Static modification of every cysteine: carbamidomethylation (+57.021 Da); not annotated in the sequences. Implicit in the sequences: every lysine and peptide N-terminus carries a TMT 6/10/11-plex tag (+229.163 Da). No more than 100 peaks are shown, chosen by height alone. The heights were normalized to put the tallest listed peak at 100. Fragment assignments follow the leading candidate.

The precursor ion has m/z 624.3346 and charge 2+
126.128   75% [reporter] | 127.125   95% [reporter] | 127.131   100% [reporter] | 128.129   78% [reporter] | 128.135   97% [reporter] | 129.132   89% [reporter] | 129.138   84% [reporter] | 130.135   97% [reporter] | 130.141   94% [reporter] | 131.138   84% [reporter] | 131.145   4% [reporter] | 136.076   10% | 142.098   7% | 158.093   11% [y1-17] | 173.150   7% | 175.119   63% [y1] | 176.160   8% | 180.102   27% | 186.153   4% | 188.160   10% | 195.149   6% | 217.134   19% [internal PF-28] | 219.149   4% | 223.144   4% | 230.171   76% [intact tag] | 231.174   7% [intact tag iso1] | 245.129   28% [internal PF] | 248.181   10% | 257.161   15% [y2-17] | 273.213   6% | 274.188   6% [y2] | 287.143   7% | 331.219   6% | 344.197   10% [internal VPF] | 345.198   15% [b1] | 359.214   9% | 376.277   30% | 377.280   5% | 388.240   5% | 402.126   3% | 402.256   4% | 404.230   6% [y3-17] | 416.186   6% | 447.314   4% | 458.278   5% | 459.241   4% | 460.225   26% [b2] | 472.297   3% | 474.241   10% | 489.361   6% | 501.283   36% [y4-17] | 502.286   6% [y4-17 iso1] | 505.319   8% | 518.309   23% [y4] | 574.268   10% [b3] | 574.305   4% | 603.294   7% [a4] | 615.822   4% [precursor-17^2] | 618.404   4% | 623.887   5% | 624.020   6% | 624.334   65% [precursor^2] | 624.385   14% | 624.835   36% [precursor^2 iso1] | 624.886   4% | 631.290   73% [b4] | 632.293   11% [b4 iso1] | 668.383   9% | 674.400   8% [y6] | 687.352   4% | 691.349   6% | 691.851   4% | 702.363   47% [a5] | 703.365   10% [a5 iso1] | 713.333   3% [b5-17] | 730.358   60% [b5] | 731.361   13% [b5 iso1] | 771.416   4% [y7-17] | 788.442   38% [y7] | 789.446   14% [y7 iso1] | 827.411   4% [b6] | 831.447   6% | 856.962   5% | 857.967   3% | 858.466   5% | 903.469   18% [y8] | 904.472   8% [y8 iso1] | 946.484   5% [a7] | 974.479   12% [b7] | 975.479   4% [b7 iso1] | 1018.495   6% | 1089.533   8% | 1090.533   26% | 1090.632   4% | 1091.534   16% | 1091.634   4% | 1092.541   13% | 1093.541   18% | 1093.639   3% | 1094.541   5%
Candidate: DDNGVPFVR
How sure: 99%
Lower-ranked matches: -
Monoisotopic mass: 1246.6509 Da
Precursor mass error: +3.0 ppm
Explained intensity: 81%
Bond coverage: 8 of 8
Order not shown by the fragments: none

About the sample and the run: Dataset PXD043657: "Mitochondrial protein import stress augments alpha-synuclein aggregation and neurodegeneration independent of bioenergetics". Sample organism: Mus musculus. Conditions of this sample: material: spinal cord, Triton X-100 insoluble fraction; extract: 0.5% Triton X-100 insoluble fraction. Proteolysis: trypsin. The instrument used was Orbitrap Fusion Lumos.